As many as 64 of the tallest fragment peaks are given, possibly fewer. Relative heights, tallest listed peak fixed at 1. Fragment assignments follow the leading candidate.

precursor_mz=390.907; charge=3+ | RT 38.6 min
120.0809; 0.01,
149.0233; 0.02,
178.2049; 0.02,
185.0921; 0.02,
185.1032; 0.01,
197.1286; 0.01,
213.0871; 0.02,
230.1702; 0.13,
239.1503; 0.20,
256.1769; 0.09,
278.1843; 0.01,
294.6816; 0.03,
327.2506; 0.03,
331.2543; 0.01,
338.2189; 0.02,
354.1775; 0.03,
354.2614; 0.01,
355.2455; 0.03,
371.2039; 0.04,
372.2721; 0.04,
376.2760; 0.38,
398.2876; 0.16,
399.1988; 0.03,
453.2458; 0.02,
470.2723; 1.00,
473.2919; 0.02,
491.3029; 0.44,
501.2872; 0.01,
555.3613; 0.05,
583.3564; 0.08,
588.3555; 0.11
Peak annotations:
  376.2760 y(1)
  491.3029 y(2)
  588.3555 y(3)
  294.6816 y(3)++
  256.1769 b(2)
  355.2455 b(3)
  470.2723 b(4)
  583.3564 b(5)
  473.2919 y(2)-H2O
  239.1503 b(2)-NH3
  120.0809 b(2)-NH3++
  338.2189 b(3)-NH3
  453.2458 b(4)-NH3
  327.2506 a(3)
  555.3613 a(5)
  185.0921 PD-CO internal
  213.0871 PD internal
  371.2039 RVD internal
  230.1702 cleaved tag
Leading candidate: VRVDLPDK(tmt)
Probability correct: 0.99
Formula: C49[13C]4H92N13[15N]O15; Calculated mass: 1169.6971 Da; Bonds covered: 6 of 7; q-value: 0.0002; Species: Mus musculus; Neutral mass: 1169.699 Da

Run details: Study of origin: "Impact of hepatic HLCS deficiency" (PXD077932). Species: Mus musculus. Conditions of this sample: run type: fraction series; material: liver; genotype: Hlcs floxed; time: 24 h fasted; tmt mix: eGFP-injected control and iCre-injected Hlcs liver knockout; fraction: 19. Proteins were subjected to digestion with trypsin. Fragmentation was carried out by HCD, with Orbitrap Fusion Lumos as the instrument.